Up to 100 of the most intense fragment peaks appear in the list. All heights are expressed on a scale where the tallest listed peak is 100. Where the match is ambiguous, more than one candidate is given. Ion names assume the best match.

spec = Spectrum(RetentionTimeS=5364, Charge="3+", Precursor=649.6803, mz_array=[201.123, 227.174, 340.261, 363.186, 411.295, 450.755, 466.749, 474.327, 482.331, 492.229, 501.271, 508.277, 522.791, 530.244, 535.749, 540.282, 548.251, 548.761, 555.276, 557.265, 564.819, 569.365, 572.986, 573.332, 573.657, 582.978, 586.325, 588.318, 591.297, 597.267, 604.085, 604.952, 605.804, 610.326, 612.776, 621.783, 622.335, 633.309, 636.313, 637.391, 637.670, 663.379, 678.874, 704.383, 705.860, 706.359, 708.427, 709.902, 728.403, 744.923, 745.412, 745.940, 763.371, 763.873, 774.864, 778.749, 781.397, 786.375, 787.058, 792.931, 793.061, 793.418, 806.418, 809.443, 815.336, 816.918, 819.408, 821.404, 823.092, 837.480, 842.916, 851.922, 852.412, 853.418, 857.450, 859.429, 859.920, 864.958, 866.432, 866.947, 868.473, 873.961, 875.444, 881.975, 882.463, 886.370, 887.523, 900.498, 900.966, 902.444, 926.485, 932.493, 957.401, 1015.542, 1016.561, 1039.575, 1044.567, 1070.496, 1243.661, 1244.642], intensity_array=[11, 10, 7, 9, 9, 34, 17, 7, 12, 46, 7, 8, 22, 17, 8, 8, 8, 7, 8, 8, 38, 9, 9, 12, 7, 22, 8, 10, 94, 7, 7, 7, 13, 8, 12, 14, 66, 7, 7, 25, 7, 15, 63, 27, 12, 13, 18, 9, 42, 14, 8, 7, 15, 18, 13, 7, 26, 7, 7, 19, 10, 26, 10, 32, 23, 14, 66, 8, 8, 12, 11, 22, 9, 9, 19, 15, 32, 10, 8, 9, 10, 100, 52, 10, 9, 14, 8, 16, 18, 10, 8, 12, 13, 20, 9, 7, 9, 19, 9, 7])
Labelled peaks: y3 at 363.186, y4 at 492.229, y5 at 591.297, y6 at 704.383, y7 at 819.408, y8 at 932.493, y8^2 at 466.749, y9^2 at 540.282, y13^2 at 744.923, y14^2 at 809.443, y15^2 at 873.961, y15^3 at 582.978, b2 at 201.123, b5 at 530.244, b8 at 868.473, b9 at 1015.542, b9^2 at 508.277, b10^2 at 564.819, b11 at 1243.661, b11^2 at 622.335, b12^2 at 678.874, b13^2 at 728.403, b14^2 at 792.931, b15^2 at 857.450, b16^2 at 900.966, y10-17^2 at 588.318, y15-18^2 at 864.958, internal-PIFLD at 586.325
Putative peptide: SLEEAKPIFLDIVQ[+0.9840]Q[+0.9840]SK (almost certain)
Modifications: deamidation on Q14 and deamidation on Q15; Formula: C88H143N19O30; Mass error: -3.0 ppm; Matched intensity: 48%; Precursor neutral mass: 1946.019 Da

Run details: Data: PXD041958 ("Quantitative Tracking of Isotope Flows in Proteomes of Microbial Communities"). Sample conditions: organism: acid mine drainage microbial community; material: biofilm; time: time point 0; setting: laboratory bioreactor, 40 °C, aerobic. Proteins were digested with trypsin. Recorded with CID fragmentation (instrument: LTQ Orbitrap Velos).